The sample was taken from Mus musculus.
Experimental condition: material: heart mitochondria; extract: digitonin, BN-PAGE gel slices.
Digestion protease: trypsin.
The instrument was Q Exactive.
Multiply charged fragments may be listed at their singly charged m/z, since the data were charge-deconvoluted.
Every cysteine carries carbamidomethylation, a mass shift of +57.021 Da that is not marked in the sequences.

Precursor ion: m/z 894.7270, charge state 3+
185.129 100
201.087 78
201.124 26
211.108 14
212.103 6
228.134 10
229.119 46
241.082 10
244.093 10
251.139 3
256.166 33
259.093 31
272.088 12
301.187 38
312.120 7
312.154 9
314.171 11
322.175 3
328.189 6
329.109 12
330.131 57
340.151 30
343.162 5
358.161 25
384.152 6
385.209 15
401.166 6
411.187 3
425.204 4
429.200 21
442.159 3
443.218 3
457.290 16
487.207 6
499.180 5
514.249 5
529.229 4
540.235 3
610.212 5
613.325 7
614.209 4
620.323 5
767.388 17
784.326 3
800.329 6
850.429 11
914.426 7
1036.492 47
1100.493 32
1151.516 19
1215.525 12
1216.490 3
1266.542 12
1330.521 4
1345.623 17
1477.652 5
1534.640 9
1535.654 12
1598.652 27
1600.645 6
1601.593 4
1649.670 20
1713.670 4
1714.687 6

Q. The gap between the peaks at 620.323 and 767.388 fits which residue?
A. The observed gap, 147.065, agrees with the residue mass of phenylalanine (F), 147.068.

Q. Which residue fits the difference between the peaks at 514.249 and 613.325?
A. The gap amounts to 99.076; the matching residue is valine (V) at residue mass 99.068.

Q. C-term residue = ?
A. The residue is lysine (K).

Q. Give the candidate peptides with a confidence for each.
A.
#1 ALAEEVEVQDGPNDDGEM(ox)FM(diox)RPGK | 0.90

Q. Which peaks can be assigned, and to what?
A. 185.13 = b2, 330.13 = int. AEE, 1036.49 = y9-64, 301.19 = y3, 256.17 = b3, 1100.49 = y9, 340.15 = int. EEV-18, 1598.65 = y14, 358.16 = int. EEV, 429.20 = int. AEEV, 1151.52 = y10-64, 767.39 = y6, 457.29 = y4, 385.21 = b4, 1215.53 = y10, 1266.54 = y11-64, 314.17 = int. LAE, 850.43 = y7-64, 312.12 = int. AEE-18, 613.33 = b6, 914.43 = y7, 487.21 = int. EEVE, 1714.69 = y15 13C, 328.19 = int. VEV, 384.15 = int. DGPN, 499.18 = int. PNDDG, 620.32 = y5, 343.16 = int. VQD, 514.25 = b5, 1330.52 = y11, 1713.67 = y15, 443.22 = int. LAEE, 442.16 = int. PNDD

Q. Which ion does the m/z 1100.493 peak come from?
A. The peak at m/z 1100.493 is y9: the last 9 residues (GEMFMRPGK), charge 1+.

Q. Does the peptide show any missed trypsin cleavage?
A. No, none.